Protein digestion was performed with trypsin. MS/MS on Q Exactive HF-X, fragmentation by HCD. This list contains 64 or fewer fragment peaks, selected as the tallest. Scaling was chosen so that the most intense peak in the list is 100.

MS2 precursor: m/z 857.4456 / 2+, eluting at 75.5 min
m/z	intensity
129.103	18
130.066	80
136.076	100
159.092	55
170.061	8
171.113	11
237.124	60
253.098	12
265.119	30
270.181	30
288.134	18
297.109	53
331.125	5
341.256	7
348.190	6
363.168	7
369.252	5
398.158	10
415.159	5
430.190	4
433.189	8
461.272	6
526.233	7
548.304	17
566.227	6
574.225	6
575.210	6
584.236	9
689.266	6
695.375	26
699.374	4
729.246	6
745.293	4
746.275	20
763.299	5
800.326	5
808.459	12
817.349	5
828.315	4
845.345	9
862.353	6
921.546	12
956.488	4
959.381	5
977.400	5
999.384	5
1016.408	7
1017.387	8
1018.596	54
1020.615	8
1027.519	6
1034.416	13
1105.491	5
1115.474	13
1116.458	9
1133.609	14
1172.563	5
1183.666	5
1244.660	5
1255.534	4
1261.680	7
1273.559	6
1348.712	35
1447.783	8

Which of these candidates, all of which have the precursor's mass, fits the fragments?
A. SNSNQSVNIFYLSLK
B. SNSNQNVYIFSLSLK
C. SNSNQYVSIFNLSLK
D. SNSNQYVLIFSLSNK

Best fit: D

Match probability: 0.99
Fragment assignments:
mz,ion
136.076,imm Y
1348.712,b12-H2O
695.375,y6
129.103,y1-H2O
548.304,y5
921.546,y8
808.459,y7
1020.615,y9
348.190,y3
461.272,y4
1183.666,y10